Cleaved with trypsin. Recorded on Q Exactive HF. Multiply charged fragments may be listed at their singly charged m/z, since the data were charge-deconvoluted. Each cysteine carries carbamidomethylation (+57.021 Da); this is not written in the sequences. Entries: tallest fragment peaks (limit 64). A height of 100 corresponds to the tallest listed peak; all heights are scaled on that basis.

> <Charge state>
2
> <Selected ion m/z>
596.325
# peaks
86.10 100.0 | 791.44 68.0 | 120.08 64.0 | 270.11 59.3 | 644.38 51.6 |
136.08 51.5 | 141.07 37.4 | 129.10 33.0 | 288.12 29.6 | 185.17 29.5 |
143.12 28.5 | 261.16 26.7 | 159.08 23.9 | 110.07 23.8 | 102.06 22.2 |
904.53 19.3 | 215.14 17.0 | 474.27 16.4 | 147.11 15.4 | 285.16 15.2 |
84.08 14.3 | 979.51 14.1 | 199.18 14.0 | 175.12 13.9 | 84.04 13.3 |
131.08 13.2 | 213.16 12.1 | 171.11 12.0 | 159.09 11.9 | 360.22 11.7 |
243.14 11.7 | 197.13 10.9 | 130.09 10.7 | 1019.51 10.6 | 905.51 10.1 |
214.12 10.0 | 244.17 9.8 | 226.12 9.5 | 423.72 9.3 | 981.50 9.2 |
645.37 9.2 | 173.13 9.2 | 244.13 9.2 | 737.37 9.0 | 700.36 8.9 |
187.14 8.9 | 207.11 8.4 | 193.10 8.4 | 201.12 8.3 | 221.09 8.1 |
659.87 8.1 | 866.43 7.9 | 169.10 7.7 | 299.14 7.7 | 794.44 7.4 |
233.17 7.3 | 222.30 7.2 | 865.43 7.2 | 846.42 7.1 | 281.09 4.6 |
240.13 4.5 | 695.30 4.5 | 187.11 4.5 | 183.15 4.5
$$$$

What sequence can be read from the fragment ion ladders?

Precursor: m/z 596.325; charge: 2+; neutral mass: 1190.635 Da.

Reading the y ions from the C-terminus, with water plus a proton (19.018) as the start:
y1 147.11: +128.09 = K
y2 261.16: +114.05 = N
y3 360.22: +99.06 = V
y4 474.27: +114.05 = N
y6 644.38: +170.11 = maybe A + V, or G + L/I; order not shown
y7 791.44: +147.06 = F
y8 904.53: +113.09 = L/I
Subtract the last y ion from the whole peptide (MH+): 287.11 = maybe T + W; order not shown

b series from the N-terminal end, starting value H+ (1.007):
b2 159.08: +158.07 = maybe A + S, or G + T; order not shown
b3 288.12: +129.04 = E

Putting the steps together: <gap 158.07>ELF<gap 170.11>NVNK. This is not a full sequence. I and L are not distinguished.

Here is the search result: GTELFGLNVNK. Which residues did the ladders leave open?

GT accounts for the 158.07 gap (calc. 158.069).
GL accounts for the 170.11 gap (calc. 170.106).
The whole peptide comes to 1190.630 Da, against 1190.635 measured.

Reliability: 90%
Peak annotations:
imm(E-18) 84.04
imm(K-17) 84.08
imm(L/I) 86.10
imm(E) 102.06
imm(F) 120.08
y1-18 129.10
y1-17 130.09
a2 131.08
b2-18 141.07
int. GL-28 143.12
y1 147.11
b2 159.08
int. GL 171.11
int. NV 214.12
int. EL-28 215.14
int. EL 243.14
y2-17 244.13
y2 261.16
b3-18 270.11
int. GLN 285.16
b3 288.12
y3 360.22
y4 474.27
y6 644.38
b7-18 700.36
y7 791.44
y8 904.53